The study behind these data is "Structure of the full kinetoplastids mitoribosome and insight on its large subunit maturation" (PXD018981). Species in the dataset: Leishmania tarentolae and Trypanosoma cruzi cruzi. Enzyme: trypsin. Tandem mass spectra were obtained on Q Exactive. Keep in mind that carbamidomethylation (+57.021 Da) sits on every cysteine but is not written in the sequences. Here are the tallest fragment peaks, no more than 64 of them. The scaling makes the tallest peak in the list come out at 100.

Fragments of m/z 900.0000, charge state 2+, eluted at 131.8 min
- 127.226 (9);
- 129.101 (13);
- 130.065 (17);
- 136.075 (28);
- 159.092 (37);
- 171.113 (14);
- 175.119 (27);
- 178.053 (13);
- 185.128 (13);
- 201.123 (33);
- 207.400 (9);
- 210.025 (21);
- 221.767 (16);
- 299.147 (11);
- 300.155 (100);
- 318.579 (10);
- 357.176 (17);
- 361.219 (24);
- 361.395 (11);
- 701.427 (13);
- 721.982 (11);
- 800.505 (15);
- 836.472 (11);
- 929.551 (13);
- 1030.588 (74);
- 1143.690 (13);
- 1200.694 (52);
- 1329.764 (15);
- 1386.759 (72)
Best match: LADIGEGITEVQVLSVR, almost certain
Chemical formula: C78H135N21O27
Calculated mass: 1797.9836 Da
Explained intensity: 64%
Backbone bonds with an ion: 9 of 16
Residues whose order the peaks leave open: L1-A2, G5-E6, G7-I8, T9-E10, Q12-L14, S15-V16
Ion assignments: 171.113 -> internal IG, 175.119 -> y1+, 185.128 -> b2+, 201.123 -> internal LS, 300.155 -> b3+, 357.176 -> internal EVQ, 361.219 -> y3+, 701.427 -> y6+, 800.505 -> y7+, 1030.588 -> y9+, 1200.694 -> y11+, 1386.759 -> y13+